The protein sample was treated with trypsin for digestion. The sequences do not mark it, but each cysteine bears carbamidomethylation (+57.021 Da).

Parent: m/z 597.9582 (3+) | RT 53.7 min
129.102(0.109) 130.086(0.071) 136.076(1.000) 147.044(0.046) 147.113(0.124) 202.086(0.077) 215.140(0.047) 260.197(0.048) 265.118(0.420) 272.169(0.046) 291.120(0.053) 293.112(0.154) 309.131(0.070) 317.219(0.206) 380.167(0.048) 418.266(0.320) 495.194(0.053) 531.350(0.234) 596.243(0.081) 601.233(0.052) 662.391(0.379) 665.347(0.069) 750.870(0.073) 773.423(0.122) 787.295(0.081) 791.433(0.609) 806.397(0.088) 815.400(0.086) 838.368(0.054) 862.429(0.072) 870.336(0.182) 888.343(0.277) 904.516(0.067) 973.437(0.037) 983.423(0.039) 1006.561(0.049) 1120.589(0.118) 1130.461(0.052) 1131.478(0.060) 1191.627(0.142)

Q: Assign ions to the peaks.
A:
147.113: y1 +K
260.197: y2 +L
317.219: y3 +G
418.266: y4 +T
531.350: y5 +L
662.391: y6 +M
791.433: y7 +E
904.516: y8 +I
1120.589: y10 +DT
1191.627: y11 +A
293.112: b2 +YE
601.233: b5 +GNH
787.295: b7 +AD
888.343: b8 +T
1130.461: b10 +IE
129.102: y1-H2O
130.086: y1-NH3
773.423: y7-H2O
870.336: b8-H2O
983.423: b9-H2O
265.118: a2
215.140: internal TI
309.131: internal GNH
380.167: internal GNHA
136.076: immonium Y

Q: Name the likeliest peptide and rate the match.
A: YEGNHADTIEMLTGLK
Reliability: confident, 99%